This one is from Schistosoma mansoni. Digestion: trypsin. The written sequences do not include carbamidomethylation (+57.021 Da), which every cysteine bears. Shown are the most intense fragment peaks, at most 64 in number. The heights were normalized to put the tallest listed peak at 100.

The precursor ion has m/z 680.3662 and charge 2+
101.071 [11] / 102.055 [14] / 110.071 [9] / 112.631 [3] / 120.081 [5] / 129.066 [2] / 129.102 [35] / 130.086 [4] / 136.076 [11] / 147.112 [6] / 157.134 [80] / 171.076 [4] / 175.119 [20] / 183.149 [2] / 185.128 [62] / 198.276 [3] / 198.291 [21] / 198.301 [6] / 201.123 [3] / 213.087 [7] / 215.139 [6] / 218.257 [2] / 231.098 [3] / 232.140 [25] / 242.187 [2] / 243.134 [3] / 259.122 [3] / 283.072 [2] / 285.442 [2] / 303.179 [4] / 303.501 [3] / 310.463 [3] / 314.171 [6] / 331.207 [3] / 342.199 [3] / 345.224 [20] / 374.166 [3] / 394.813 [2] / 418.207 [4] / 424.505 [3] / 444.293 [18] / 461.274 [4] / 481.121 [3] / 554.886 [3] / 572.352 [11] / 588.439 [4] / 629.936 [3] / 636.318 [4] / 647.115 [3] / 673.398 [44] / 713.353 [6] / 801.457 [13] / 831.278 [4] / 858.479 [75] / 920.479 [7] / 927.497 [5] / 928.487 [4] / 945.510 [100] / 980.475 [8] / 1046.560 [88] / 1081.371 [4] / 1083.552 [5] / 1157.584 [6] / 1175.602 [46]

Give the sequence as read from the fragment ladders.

Precursor neutral mass is 1358.718 Da (m/z 680.3662, charge state 2+).

With water plus a proton (19.018) as the starting point, the y ladder from the C-terminus reads:
y1 175.119: +156.101 = R
y2 232.140: +57.021 = G
y3 345.224: +113.084 = L/I
y4 444.293: +99.069 = V
y5 572.352: +128.059 = Q
y6 673.398: +101.046 = T
y7 801.457: +128.059 = Q
y8 858.479: +57.022 = G
y9 945.510: +87.031 = S
y10 1046.560: +101.050 = T
y11 1175.602: +129.042 = E
From the final y ion to the full peptide (MH+): 184.12 = a gap that could be A + L/I

Beginning at a proton (1.007), read the b ions from the N-terminus:
b2 185.128: +184.121 = a gap that could be A + L/I
b3 314.171: +129.043 = E

Partial sequence: [gap 184.121]ETSGQTQVLGR. L = Leu or Ile.

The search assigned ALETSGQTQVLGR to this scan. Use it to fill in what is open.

The gap of 184.121 is AL, calculated 184.121.
Calculated mass 1358.715 Da; observed 1358.718 Da.

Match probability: 0.99
What each peak is: immonium Q at 101.071 | immonium E at 102.055 | a_2 at 157.134 | y_1 at 175.119 | b_2 at 185.128 | internal-ET-H2O at 213.087 | internal-LE-CO at 215.139 | internal-ET at 231.098 | y_2 at 232.140 | internal-LE at 243.134 | b_3 at 314.171 | y_3 at 345.224 | internal-TSGQ at 374.166 | y_4 at 444.293 | y_5 at 572.352 | y_6 at 673.398 | y_7 at 801.457 | y_8 at 858.479 | y_9-H2O at 927.497 | y_9-NH3 at 928.487 | y_9 at 945.510 | y_10 at 1046.560 | y_11-H2O at 1157.584 | y_11 at 1175.602